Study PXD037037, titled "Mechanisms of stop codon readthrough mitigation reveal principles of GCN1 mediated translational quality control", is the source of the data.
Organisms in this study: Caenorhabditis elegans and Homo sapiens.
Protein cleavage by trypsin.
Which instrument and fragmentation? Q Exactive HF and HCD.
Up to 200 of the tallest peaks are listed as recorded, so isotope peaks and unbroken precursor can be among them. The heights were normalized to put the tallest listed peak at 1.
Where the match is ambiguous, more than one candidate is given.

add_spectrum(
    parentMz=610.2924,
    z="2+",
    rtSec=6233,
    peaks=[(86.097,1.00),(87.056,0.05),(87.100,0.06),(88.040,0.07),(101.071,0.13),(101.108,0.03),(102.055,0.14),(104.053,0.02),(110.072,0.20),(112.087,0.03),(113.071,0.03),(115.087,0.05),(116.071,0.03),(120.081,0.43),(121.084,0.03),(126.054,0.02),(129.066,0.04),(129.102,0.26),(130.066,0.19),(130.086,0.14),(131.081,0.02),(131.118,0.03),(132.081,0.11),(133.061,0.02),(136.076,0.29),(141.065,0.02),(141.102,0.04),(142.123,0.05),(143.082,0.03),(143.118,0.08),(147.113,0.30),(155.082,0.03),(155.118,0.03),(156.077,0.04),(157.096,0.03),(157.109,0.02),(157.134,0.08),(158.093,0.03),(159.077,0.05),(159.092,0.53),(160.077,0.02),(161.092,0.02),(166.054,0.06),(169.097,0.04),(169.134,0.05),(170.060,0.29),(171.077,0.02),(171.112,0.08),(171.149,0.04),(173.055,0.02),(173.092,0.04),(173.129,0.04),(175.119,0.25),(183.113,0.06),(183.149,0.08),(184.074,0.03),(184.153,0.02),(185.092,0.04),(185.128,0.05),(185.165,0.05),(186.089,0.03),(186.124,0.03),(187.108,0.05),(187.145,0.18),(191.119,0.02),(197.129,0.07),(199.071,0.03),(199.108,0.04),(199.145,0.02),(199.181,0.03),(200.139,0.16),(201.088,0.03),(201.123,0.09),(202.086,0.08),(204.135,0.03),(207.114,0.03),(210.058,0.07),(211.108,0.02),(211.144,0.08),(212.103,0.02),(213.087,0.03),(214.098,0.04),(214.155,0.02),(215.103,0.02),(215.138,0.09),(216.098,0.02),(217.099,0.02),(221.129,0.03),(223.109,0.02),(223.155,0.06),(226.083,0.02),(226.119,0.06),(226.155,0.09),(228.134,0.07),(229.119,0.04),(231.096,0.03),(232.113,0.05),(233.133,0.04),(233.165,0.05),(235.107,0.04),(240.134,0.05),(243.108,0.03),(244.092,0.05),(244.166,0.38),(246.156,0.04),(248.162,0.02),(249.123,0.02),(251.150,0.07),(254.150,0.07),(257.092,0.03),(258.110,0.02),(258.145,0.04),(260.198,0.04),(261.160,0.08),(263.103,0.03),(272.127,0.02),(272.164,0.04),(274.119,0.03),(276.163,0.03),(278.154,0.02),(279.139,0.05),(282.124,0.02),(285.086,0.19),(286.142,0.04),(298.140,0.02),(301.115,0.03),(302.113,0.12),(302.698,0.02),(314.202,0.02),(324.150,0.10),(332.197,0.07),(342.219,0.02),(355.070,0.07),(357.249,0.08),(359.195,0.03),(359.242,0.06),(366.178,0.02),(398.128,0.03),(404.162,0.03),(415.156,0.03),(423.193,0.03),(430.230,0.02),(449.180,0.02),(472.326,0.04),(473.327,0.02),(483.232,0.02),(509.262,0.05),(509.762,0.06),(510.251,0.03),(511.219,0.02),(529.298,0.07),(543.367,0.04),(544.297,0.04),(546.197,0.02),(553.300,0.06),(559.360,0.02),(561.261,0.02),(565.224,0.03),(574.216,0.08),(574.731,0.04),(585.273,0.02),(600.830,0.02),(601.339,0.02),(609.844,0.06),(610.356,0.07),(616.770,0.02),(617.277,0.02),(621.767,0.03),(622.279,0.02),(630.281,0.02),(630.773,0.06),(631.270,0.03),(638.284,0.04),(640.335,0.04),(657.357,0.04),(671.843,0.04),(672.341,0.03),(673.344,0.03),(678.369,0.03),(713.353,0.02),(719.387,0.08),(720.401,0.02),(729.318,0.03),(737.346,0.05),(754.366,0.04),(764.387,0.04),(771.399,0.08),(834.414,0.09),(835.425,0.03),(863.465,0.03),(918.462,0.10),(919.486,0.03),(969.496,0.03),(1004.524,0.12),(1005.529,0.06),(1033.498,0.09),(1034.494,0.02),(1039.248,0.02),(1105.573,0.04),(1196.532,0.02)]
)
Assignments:
mz,ion
147.113,y1 +K
244.166,y2 +P
357.249,y3 +L
529.298,y5 +GD
657.357,y6 +Q
771.399,y7 +N
918.462,y8 +F
1033.498,y9 +D
302.113,b2 +WD
449.180,b3 +F
129.102,y1-18
130.086,y1-17
226.155,y2-18
640.335,y6-17
754.366,y7-17
546.197,b4-17
274.119,a2
286.142,internal GDL
301.115,internal QGD
415.156,internal NQGD
86.097,immonium L/I
87.056,immonium N
88.040,immonium D
101.071,immonium Q
101.108,immonium K
120.081,immonium F
159.092,immonium W
87.100,immonium L/I iso1
121.084,immonium F iso1
1034.494,y9 iso1
First choice: WDFNQGDLPK, 99%
Theoretical neutral mass: 1218.5669 Da
Share of listed intensity explained: 34%
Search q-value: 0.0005
Species: Caenorhabditis elegans
Precursor neutral mass: 1218.570 Da